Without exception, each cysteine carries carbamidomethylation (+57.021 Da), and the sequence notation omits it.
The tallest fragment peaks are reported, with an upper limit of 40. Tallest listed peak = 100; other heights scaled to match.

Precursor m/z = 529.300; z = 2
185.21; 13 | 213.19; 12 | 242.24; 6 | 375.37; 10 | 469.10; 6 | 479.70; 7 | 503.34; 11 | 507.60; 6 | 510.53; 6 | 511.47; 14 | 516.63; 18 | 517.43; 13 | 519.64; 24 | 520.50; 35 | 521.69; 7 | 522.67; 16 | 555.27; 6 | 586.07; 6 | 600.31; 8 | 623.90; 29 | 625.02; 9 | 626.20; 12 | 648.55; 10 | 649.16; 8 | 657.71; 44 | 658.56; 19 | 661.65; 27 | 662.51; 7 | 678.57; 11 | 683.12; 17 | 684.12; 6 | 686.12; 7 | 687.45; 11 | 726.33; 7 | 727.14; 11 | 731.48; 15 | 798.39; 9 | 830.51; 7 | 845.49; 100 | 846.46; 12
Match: VINDIQDLK - 99%
Modifications: none; Elemental formula: C46H80N12O16; Backbone bonds with an ion: 5 of 8; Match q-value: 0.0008; Order not shown by the fragments: V1-I2, D4-I5, L8-K9
Peak identities: 375.37 (y3+); 503.34 (y4+); 731.48 (y6+); 845.49 (y7+); 213.19 (b2+); 555.27 (b5+); 798.39 (b7+); 242.24 (y2-H2O+); 185.21 (a2+); 520.50 (prec-H2O++); 846.46 (y7+ iso1)

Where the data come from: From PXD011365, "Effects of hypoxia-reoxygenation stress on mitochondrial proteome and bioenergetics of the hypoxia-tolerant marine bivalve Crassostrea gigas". The sample analysed here came from Magallana gigas. The sample: material: gill mitochondria; extract: phosphoprotein-enriched mitochondrial proteins. For digestion, trypsin was used. Fragments were measured at unit resolution, so match them within 0.5 m/z.